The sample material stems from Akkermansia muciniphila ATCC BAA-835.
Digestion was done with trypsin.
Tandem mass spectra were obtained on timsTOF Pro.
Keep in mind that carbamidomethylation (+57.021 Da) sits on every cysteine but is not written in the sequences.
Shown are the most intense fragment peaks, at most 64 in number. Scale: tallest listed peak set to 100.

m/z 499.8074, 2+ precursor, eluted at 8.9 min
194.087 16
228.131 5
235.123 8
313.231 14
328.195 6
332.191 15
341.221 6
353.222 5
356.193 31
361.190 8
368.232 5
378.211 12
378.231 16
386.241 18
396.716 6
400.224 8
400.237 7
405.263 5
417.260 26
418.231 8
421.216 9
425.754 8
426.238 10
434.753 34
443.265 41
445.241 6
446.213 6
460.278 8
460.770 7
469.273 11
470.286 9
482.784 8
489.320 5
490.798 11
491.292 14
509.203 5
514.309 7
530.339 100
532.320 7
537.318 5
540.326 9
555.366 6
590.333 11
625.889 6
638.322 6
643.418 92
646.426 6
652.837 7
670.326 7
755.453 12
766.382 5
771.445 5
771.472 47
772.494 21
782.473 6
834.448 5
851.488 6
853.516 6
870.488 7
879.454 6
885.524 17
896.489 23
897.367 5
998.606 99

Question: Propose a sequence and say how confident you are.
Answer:
  LNQLINKR (99%)

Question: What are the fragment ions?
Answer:
* 228.131 = b2
* 328.195 = a3
* 356.193 = b3
* 386.241 = y6++
* 400.224 = y3-NH3
* 417.260 = y3
* 434.753 = y7-NH3++
* 443.265 = y7++
* 469.273 = b4
* 490.798 = parent-H2O++
* 491.292 = parent-NH3++
* 530.339 = y4
* 643.418 = y5
* 771.472 = y6
* 885.524 = y7
* 998.606 = parent